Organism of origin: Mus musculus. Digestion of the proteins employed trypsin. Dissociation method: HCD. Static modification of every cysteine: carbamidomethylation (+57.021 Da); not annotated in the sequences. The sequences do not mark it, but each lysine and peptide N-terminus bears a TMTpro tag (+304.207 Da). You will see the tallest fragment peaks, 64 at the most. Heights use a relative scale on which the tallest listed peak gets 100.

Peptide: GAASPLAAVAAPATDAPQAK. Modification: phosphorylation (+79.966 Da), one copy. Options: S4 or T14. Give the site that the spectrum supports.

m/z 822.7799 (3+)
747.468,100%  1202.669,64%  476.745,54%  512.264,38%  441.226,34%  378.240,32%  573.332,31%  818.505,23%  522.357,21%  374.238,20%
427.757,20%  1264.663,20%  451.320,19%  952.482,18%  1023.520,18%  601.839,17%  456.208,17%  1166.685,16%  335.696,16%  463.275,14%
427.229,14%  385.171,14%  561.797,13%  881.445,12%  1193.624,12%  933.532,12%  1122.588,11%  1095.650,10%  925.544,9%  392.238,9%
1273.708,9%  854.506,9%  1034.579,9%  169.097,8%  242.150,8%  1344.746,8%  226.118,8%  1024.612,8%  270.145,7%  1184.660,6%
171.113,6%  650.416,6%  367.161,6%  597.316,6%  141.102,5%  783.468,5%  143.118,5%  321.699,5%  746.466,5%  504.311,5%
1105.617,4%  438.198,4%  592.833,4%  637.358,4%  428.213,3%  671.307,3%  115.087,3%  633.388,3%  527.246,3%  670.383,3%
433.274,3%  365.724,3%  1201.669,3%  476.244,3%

Agreement with b7 at 952.482, y9 at 1202.669 and b11 at 1264.663 is found for S4 but not for T14. The site is S4, that is, GAAS[Phospho]PLAAVAAPATDAPQAK.

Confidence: firm, 99%
Fragment ions: internal AP-CO = 141.102; internal AV-CO = 143.118; internal AP = 169.097; internal AV = 171.113; internal PQ = 226.118; internal AAV = 242.150; internal PAT = 270.145; y4-NH3++ = 365.724; y4++ = 374.238; internal PATD = 385.171; b2 = 433.274; y1 = 451.320; internal PATDA = 456.208; b3 = 504.311; y2 = 522.357; b4-H3PO4 = 573.332; y9-H2O++ = 592.833; y9++ = 601.839; y3-NH3 = 633.388; y10++ = 637.358; y3 = 650.416; b5-H3PO4 = 670.383; b4 = 671.307; y4 = 747.468; b6-H3PO4 = 783.468; y5 = 818.505; b7-H3PO4 = 854.506; b6 = 881.445; b8-H3PO4 = 925.544; y6 = 933.532; b7 = 952.482; b8 = 1023.520; b9-H3PO4 = 1024.612; y7 = 1034.579; b10-H3PO4 = 1095.650; y8 = 1105.617; b9 = 1122.588; b11-H3PO4 = 1166.685; y9-H2O = 1184.660; b10 = 1193.624; y9 = 1202.669; b11 = 1264.663; y10 = 1273.708; y11 = 1344.746